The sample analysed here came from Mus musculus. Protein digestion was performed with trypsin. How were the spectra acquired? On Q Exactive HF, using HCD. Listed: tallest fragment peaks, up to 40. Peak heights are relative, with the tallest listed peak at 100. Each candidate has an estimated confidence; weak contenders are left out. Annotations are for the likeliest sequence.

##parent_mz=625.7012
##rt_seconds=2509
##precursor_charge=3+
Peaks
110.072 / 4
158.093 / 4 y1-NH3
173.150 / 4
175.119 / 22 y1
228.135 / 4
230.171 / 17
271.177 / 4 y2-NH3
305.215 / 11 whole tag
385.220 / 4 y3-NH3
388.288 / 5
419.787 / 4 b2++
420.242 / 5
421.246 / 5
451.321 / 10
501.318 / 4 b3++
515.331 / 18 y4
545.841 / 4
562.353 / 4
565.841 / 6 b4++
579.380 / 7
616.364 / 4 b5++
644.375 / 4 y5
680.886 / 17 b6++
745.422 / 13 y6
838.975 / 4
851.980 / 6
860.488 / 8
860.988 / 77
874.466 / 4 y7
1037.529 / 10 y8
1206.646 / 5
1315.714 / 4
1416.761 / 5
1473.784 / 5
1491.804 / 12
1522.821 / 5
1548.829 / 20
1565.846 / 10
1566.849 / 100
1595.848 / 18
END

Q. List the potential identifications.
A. [TMTpro]-TK[TMTpro]YETELNLR [0.99]

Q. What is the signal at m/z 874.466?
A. At m/z 874.466: y7, corresponding to the last 7 residues (ETELNLR), charge 1+.